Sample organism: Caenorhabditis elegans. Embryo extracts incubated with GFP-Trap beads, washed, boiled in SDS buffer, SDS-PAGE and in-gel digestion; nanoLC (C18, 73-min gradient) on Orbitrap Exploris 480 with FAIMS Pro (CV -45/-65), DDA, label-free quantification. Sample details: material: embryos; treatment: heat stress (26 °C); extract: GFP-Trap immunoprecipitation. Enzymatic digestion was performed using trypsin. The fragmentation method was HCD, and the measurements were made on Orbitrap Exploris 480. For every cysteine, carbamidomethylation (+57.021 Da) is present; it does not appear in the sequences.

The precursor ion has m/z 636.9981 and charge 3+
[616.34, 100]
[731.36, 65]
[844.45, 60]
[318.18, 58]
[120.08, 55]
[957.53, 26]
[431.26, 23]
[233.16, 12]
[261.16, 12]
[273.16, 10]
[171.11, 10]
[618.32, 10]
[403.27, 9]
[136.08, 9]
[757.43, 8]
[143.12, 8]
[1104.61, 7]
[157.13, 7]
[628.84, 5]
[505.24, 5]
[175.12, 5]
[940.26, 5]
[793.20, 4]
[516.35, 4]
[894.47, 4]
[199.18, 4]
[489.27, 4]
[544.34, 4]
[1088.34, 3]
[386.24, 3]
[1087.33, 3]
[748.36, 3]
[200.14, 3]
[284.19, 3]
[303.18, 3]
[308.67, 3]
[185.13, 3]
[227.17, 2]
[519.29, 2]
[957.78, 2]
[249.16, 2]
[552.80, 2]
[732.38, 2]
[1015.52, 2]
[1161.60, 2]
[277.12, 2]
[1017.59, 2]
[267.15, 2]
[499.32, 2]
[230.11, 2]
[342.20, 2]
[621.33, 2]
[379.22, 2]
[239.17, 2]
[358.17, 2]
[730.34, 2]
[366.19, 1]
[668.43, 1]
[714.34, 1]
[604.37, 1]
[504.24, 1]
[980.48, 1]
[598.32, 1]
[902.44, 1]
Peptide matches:
* NIQTQYPGIYILSDAGR (confidence 85%)
Modified residues: none
Elemental formula: C85H133N23O27
Theoretical neutral mass: 1907.9741 Da
Matched intensity: 8%
Bonds covered: 7 of 16
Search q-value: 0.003
Measured neutral mass: 1907.972 Da
Peak annotations: Imm-Y at 136.08; y1+ at 175.12; a2+ at 200.14; y3+ at 303.18; y5+ at 505.24; y6+ at 618.32; b6-H2O+ at 730.34; b6+ at 748.36; y8+ at 894.47; b8+ at 902.44; b9+ at 1015.52